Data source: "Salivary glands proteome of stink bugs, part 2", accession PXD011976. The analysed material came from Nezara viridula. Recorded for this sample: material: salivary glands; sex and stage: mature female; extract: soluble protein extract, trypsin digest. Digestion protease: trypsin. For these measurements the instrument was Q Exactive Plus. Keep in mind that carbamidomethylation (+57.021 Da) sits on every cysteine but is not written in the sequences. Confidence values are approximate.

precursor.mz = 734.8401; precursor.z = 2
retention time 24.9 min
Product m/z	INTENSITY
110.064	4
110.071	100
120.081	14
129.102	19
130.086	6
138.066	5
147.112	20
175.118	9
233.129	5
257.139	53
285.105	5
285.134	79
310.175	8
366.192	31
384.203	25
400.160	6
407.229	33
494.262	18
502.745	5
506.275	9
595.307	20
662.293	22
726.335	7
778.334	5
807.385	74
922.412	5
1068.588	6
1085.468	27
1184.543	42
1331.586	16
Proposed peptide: HFVYDPDTSPYK, high, 99%
Chemical formula: C69H93N15O21
Calculated monoisotopic mass: 1467.6670 Da
Species: Nezara viridula
Neutral mass: 1467.666 Da
Order not shown by the fragments: H1-F2, P6-D7
Identified fragments: 147.112: y1, 310.175: y2, 407.229: y3, 494.262: y4, 595.307: y5, 807.385: y7, 922.412: y8, 1085.468: y9, 1184.543: y10, 285.134: b2, 384.203: b3, 662.293: b5, 129.102: y1-H2O, 130.086: y1-NH3, 366.192: b3-H2O, 257.139: a2, 110.071: imm(H), 120.081: imm(F)